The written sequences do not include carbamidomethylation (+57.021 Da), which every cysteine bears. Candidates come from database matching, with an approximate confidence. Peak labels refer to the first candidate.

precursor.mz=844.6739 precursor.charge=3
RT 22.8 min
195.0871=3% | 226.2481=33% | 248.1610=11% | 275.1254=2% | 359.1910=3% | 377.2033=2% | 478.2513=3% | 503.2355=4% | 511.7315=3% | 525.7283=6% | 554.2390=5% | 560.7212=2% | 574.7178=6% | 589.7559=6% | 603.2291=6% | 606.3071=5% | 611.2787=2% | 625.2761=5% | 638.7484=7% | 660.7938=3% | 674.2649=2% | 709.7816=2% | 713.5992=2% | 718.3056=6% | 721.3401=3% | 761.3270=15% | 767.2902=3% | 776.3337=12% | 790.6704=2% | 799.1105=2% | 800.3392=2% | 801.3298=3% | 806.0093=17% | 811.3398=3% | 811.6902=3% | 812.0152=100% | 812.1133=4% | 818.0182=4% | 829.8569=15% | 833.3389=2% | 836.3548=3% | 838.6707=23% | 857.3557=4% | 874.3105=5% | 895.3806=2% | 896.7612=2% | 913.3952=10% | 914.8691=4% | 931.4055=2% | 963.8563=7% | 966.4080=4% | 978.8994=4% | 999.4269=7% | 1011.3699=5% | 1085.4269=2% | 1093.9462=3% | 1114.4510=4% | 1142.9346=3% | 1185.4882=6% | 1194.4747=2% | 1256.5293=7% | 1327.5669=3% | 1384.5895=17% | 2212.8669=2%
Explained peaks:
HG internal	195.0871
y2	248.1610
HH internal	275.1254
y3-H2O	359.1910
y3	377.2033
y4	478.2513
b4-H3PO4	503.2355
b9-H3PO4 2+	525.7283
b10-H3PO4 2+	554.2390
b9 2+	574.7178
b11-H3PO4 2+	589.7559
b10 2+	603.2291
y5	606.3071
b12-H3PO4 2+	625.2761
b11 2+	638.7484
b13-H3PO4 2+	660.7938
b12 2+	674.2649
b13 2+	709.7816
b14-H3PO4 2+	718.3056
y6	721.3401
y14 2+	761.3270
b7-H3PO4	776.3337
prec-H3PO4 3+	812.0152
y15 2+	829.8569
prec-H2O 3+	838.6707
b16-H3PO4 2+	857.3557
b7	874.3105
b8-H3PO4	913.3952
b17-H3PO4 2+	914.8691
b17 2+	963.8563
y18 2+	966.4080
b18-H3PO4 2+	978.8994
y8	999.4269
b8	1011.3699
b20-H3PO4 2+	1093.9462
y9	1114.4510
b20 2+	1142.9346
y10	1185.4882
y11	1256.5293
y12	1327.5669
y13	1384.5895
Leading candidate: RNYS[Phospho]GTDHHGAAADYDDQTETK
Confidence: 98%
Modifications: phosphorylation on S4 | Calculated monoisotopic mass: 2530.9987 Da | Error: +0.5 ppm | Explained intensity: 77% | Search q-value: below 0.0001

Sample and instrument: The biological source of the sample is Arabidopsis thaliana. Recorded for this sample: strain: Col-0; genotype: wild type; material: shoot; treatment: abscisic acid (ABA); dose: 50 µM; time: 90 min; extract: phosphopeptide enrichment (HAMMOC). Proteolysis: trypsin. The peptide ions were fragmented by HCD; the mass spectrometer was Q Exactive.